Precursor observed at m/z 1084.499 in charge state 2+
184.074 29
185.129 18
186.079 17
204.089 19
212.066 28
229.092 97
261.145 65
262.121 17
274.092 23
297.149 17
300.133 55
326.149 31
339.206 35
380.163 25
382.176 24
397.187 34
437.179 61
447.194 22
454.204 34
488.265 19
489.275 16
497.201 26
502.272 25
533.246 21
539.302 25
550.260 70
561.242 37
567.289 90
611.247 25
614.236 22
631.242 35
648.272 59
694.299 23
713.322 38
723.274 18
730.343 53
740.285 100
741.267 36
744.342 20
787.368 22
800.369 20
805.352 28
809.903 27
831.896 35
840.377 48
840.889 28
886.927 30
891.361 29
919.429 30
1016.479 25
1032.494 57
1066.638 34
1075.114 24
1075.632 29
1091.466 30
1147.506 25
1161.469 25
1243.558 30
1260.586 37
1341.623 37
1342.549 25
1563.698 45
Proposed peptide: NNPAGLYSSENISNFNNALE (90%)
Modified residues: none; Chemical formula: C92H138N26O35; Calculated monoisotopic mass: 2166.9818 Da; Share of listed intensity explained: 39%; Cleavages seen: 9 of 19; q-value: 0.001; Precursor neutral mass: 2166.983 Da; Residues the ladder does not order: S8-N11, S13-A18, L19-E20
Ion assignments: b2-NH3+ (212.066), b2+ (229.092), y2+ (261.145), internal-NNA (300.133), b3+ (326.149), internal-PAGL (339.206), b4-NH3+ (380.163), b4+ (397.187), b5-NH3+ (437.179), b5+ (454.204), b6-NH3+ (550.260), b6+ (567.289), b7-NH3+ (713.322), b7+ (730.343), b8-NH3+ (800.369), b11+ (1147.506), b12-NH3+ (1243.558), b12+ (1260.586)

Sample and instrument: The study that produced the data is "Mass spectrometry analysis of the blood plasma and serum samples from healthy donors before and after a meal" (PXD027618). Organism(s): Homo sapiens. Recorded for this sample: material: blood serum; clinical group: healthy; extract: endogenous peptides (below 10 kDa ultrafiltrate, C18 desalted). The peptides were not produced by a protease digestion step. Run on Q Exactive HF.